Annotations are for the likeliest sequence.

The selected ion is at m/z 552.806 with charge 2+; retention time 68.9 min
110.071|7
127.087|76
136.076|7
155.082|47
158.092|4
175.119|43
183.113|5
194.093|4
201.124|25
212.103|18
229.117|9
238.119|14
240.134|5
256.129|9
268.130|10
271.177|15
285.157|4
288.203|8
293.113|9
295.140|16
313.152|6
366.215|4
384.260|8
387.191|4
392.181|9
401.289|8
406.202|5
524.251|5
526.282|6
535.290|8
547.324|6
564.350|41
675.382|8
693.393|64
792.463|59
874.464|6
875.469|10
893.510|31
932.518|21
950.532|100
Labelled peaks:
ion	m/z
y1 +R	175.119
y2 +L	288.203
y3 +L	401.289
y4 +Y	564.350
y5 +E	693.393
y6 +V	792.463
y7 +T	893.510
y8 +G	950.532
b2 +GP	155.082
b3 +G	212.103
b4 +T	313.152
y1-17	158.092
y2-17	271.177
y3-17	384.260
y4-17	547.324
y5-18	675.382
y8-18	932.518
b3-18	194.093
b4-18	295.140
a2	127.087
a4	285.157
internal-TV-18	183.113
internal-TV	201.124
internal-VE	229.117
internal-PGT-18	238.119
internal-PGT	256.129
internal-EY	293.113
internal-GTVE	387.191
internal-VEY	392.181
immonium Y	136.076
Best hit: GPGTVEYLLR (almost certain, 99%)
Mods: none; Calculated monoisotopic mass: 1103.5975 Da; Bond coverage: 8 of 9; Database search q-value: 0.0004

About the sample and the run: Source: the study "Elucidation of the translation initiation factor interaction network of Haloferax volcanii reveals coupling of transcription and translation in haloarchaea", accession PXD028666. The material is from Haloferax volcanii. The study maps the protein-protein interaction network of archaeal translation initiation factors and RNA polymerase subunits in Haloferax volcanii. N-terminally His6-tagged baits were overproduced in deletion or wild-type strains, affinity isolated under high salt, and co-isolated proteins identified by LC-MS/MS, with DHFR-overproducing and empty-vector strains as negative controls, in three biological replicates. Experimental condition: material: cytoplasmic extract, nickel affinity eluate; extract: His6-tag co-affinity isolation, tryptic digest. Proteolytic enzyme: trypsin. Peptides were fragmented with HCD and the spectra were recorded on LTQ Orbitrap Velos.